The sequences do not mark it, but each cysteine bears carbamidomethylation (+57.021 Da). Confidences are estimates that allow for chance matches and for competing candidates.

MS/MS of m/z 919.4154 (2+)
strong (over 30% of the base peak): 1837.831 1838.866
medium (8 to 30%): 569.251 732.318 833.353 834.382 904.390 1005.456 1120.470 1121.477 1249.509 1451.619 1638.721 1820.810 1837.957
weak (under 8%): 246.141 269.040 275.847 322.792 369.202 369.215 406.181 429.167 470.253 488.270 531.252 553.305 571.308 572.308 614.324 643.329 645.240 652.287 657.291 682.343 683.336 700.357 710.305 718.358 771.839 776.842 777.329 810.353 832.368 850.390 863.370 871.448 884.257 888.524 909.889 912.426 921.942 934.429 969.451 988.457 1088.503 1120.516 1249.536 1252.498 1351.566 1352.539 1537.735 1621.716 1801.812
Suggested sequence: LSSVTTEDTATYYCAR
Probability: 0.99
PTMs: only the fixed ones; Molecular formula: C77H120N20O30S; Matched intensity: 33%
Fragment annotation:
406.181 y3
569.251 y4
732.318 y5
833.353 y6
904.390 y7
1120.470 y9
1249.509 y10
1451.619 y12
488.270 b5
718.358 b7
934.429 b9
1005.456 b10
810.353 y14-H2O 2+
369.215 b4-H2O
470.253 b5-H2O
571.308 b6-H2O
700.357 b7-H2O
1088.503 b11-H2O
1121.477 y9 M+1

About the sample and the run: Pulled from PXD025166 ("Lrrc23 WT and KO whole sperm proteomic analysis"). Source species: Mus musculus. Sample conditions: material: sperm; genotype: wild type; extract: urea lysate, trypsin digest. The protein sample was treated with trypsin for digestion. Instrument of acquisition: timsTOF Pro.